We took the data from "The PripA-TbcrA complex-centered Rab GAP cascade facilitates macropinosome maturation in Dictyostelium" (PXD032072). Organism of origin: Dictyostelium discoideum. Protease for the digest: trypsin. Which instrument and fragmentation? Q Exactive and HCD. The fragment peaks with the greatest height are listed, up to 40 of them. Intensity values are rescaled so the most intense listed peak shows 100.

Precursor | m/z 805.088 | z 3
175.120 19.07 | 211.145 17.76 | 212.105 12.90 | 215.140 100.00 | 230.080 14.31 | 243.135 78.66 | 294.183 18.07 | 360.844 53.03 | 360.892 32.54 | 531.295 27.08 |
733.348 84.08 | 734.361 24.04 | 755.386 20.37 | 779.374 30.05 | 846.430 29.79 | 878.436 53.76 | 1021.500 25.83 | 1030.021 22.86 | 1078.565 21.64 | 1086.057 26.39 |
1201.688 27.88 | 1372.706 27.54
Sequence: LEINGTLYHGLLDQLSDLQDR [high]
Chemical formula: C105H169N29O36
Calculated monoisotopic mass: 2412.2285 Da
Matched intensity: 54%
Cleavages seen: 7 of 20
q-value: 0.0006
Protein match: Regulator of chromosome condensation domain-containing protein (DDB_G0282575, Q54SA3)
Neutral mass: 2412.242 Da
Labelled peaks:
- 175.120: y1
- 215.140: a2
- 243.135: b2
- 531.295: y4
- 733.348: y6
- 755.386: y13^2
- 846.430: y7
- 1086.057: y19^2
- 1372.706: y12